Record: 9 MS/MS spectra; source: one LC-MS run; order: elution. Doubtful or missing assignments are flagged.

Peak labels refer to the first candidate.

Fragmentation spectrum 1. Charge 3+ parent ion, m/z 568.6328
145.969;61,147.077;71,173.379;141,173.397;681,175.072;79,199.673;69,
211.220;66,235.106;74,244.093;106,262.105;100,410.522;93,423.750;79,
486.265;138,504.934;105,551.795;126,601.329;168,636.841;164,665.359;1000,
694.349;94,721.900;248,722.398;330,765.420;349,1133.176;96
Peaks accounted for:
665.359,y14(2+)
765.420,y16(2+)
722.398,y15(2+) M+1
721.900,y15(2+)
601.329,y12(2+)
636.841,y13(2+)
486.265,y5
551.795,y11(2+)
244.093,b3-18
262.105,b3
175.072,b2
147.077,a2
Best candidate: SSSLGAVLSAHHAPGNAK
Posterior probability: 90%

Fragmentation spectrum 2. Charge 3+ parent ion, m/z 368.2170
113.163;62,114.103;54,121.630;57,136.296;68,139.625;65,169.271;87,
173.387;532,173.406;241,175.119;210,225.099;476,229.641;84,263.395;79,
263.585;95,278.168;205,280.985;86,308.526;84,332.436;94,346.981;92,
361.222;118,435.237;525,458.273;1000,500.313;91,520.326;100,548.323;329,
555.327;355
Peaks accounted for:
458.273,y4
435.237,b4
225.099,b2
555.327,y5
548.323,b5
175.119,y1
278.168,y5(2+)
361.222,y3
520.326,a5
229.641,y4(2+)
Best candidate: SHPLLPPSVR
Posterior probability: 99%

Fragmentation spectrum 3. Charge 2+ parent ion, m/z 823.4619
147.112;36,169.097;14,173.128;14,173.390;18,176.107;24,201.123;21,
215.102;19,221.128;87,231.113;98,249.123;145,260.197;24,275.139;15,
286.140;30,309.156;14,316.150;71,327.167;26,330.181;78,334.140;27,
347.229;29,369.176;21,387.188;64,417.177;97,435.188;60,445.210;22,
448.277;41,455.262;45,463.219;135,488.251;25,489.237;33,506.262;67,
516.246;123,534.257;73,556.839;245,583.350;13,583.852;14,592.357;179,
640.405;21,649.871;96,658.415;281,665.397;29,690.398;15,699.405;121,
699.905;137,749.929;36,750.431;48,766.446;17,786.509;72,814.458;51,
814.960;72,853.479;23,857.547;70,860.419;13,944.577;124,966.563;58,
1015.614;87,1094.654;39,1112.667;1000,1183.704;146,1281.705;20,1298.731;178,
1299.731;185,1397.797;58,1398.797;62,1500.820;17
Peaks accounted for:
1112.667,y11
658.415,y6
556.839,y11(2+)
1299.731,y13 M+1
592.357,y12(2+)
1298.731,y13
1183.704,y12
249.123,b2
699.905,y14(2+) M+1
463.219,b4
944.577,y9
516.246,b5-18
699.405,y14(2+)
231.113,b2-18
649.871,y13(2+)
1015.614,y10
221.128,a2
330.181,b3-18
534.257,b5
814.960,precursor-18(2+) M+1
786.509,y7
316.150,int TVN(+0.98)
857.547,y8
506.262,a5
387.188,int TVN(+0.98)A
1398.797,y14 M+1
1397.797,y14
814.458,precursor-18(2+)
750.431,y15(2+) M+1
455.262,int PASAK
448.277,y4
1094.654,y11-18
147.112,y1
749.929,y15(2+)
286.140,int VN(+0.98)A
347.229,y3
327.167,int APAS
260.197,y2
445.210,b4-18
201.123,int TV
640.405,y6-18
215.102,int VN(+0.98)
690.398,y14-18(2+)
173.128,int TV-28
169.097,int AP
583.852,y12-18(2+) M+1
860.419,b9
583.350,y12-18(2+)
Best candidate: FTVN(+0.98)APASAKPITSLK
Posterior probability: 99%

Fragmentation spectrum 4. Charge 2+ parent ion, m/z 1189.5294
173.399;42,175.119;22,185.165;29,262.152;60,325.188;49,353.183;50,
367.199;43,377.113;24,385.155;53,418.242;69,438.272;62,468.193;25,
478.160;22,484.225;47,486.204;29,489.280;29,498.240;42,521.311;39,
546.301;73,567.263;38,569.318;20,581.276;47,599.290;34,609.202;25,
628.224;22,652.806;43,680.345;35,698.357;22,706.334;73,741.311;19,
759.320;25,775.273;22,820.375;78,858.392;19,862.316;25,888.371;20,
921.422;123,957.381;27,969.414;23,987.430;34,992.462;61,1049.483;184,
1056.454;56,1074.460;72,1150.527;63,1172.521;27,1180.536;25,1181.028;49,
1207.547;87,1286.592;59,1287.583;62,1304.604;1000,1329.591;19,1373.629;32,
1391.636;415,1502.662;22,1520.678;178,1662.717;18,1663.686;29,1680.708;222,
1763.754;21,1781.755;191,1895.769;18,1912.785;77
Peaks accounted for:
1304.604,y14
1391.636,y15
1680.708,y17
1781.755,y18
1049.483,y11
1520.678,y16
921.422,y9
1207.547,y13
820.375,y8
1912.785,y19
546.301,y6
706.334,y7
1074.460,b10
418.242,y4
1150.527,y12
1287.583,y14-17
992.462,y10
262.152,y2
1286.592,y14-18
1056.454,b10-18
385.155,int N(-17.03)GVM
353.183,int VN(-17.03)GV
1181.028,precursor-17(2+)
367.199,b4
652.806,y14(2+)
680.345,b7-18
987.430,b9
1373.629,y15-18
1663.686,y17-17
185.165,a2
489.280,y5
1180.536,precursor-18(2+)
377.113,int C(+57.02)ES
969.414,b9-18
698.357,b7
1502.662,y16-18
478.160,int TC(+57.02)ES
175.119,y1
1763.754,y18-18
1329.591,b13
858.392,b8
1895.769,y19-17
Best candidate: LVN(-17.03)GVMTC(+57.02)ESPGTGATNC(+57.02)GAGVSR
Posterior probability: 70%

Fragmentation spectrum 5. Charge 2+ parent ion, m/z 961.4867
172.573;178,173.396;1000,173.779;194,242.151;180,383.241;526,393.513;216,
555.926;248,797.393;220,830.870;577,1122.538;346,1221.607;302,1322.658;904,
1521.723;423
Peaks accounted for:
1322.658,y12
383.241,y3-18
1521.723,b14
1122.538,y10
1221.607,y11
Best candidate: TYVHVTVLEYDSGGP(+15.99)LR
Posterior probability: 35%

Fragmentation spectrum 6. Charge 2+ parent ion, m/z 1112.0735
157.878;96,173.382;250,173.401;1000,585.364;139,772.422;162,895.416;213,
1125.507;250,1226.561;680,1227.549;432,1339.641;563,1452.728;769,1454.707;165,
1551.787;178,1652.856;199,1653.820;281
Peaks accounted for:
1452.728,y12
1226.561,y10
1339.641,y11
1125.507,y9
895.416,y7
1652.856,y14
1551.787,y13
Best candidate: LLADGTTVLLTTQ(+0.98)YLEEADR
Posterior probability: 90%

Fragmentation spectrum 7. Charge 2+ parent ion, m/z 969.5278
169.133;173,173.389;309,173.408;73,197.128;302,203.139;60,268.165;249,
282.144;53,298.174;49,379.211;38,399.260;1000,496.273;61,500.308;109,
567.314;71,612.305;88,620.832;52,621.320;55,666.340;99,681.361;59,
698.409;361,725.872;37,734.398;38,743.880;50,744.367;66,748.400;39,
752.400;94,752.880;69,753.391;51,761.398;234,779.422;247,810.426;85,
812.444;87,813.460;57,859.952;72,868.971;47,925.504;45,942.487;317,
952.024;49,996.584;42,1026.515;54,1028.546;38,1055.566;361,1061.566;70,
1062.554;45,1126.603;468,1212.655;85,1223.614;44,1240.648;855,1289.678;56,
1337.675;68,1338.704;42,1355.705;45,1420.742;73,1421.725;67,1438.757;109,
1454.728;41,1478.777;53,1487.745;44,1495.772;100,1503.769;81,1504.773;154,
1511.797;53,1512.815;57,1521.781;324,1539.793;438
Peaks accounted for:
399.260,y4
1240.648,b11
1126.603,b10
1539.793,b14
1055.566,b9
698.409,y7
1521.781,b14-18
942.487,b8
197.128,int PV
268.165,int PVA
779.422,b7
761.398,b7-18
169.133,int PV-28
500.308,y5
1438.757,b13
666.340,b6
612.305,b11-17(2+)
812.444,y8
1212.655,a11
810.426,b15-17(2+)
1420.742,b13-18
859.952,b16-17(2+)
567.314,int PTTPVA
1421.725,b13-17
203.139,y2
1511.797,a14
620.832,b11(2+)
298.174,int TPV
925.504,y17-17(2+)
1223.614,b11-17
996.584,y10
379.211,b4
Best candidate: AHGLTWLYLANPTTPVAL
Posterior probability: 99%

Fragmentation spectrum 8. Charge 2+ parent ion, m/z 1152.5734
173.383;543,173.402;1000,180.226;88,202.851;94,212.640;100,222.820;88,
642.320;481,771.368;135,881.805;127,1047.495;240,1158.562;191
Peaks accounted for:
642.320,y7
1047.495,y10
1158.562,b11
771.368,y8
Best candidate: IEFEGPETIAAVYLEPVQNAGG
Posterior probability: 60%

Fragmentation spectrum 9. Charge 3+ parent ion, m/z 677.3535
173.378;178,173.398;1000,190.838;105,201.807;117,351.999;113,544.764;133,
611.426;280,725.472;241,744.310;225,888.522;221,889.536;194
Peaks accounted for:
611.426,y5
725.472,y6
744.310,b7
888.522,y7
Best candidate: DEDAEAILADVYNPLILR
Posterior probability: 60%

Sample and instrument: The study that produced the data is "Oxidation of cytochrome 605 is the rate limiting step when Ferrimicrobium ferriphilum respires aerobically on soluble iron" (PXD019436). The biological source of the sample is Ferrimicrobium acidiphilum DSM 19497. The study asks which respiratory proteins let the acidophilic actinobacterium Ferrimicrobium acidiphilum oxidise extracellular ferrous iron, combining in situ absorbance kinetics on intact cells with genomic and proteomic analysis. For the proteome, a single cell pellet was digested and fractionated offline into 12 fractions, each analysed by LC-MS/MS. Recorded for this sample: run type: fraction series; strain: DSM 19497; material: cells; fraction: basic reverse phase fraction 10. The protein sample was treated with trypsin for digestion. For these measurements the instrument was Orbitrap Fusion and fragmentation was done by HCD.